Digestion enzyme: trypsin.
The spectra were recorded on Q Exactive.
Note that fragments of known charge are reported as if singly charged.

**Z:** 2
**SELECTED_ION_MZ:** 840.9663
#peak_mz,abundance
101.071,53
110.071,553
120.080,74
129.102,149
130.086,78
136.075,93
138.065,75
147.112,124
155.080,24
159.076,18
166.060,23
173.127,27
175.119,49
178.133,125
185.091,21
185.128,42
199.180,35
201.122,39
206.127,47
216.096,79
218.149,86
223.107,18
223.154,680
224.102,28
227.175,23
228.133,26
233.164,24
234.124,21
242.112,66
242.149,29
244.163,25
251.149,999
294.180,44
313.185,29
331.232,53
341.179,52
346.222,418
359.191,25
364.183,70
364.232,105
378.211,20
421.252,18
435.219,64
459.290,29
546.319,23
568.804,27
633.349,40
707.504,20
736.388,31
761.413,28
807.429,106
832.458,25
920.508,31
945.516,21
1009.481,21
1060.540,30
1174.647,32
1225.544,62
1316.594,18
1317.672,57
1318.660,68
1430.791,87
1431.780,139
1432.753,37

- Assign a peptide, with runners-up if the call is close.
  #1 HLIGSLDALQSSQLAK (99%)

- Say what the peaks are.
  - 101.071: imm Q
- 110.071: imm H
- 129.102: y1-H2O
- 130.086: y1-NH3
- 147.112: y1
- 185.128: int. AL
- 199.180: int. LI-CO
- 201.122: y2-NH3
- 216.096: int. QS
- 218.149: y2
- 223.154: a2
- 227.175: int. LI
- 242.149: int. LQ
- 251.149: b2
- 313.185: int. ALQ
- 331.232: y3
- 346.222: b3-H2O
- 364.232: b3
- 421.252: b4
- 459.290: y4
- 546.319: y5
- 633.349: y6
- 736.388: b7
- 761.413: y7
- 807.429: b8
- 832.458: precursor-NH3²⁺
- 920.508: b9
- 1430.791: y14

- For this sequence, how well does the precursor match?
  The error is -1.5 ppm, given a calculated m/z of 840.9676.

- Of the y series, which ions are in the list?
  y1, y2, y3, y4, y5, y6, y7 and y14.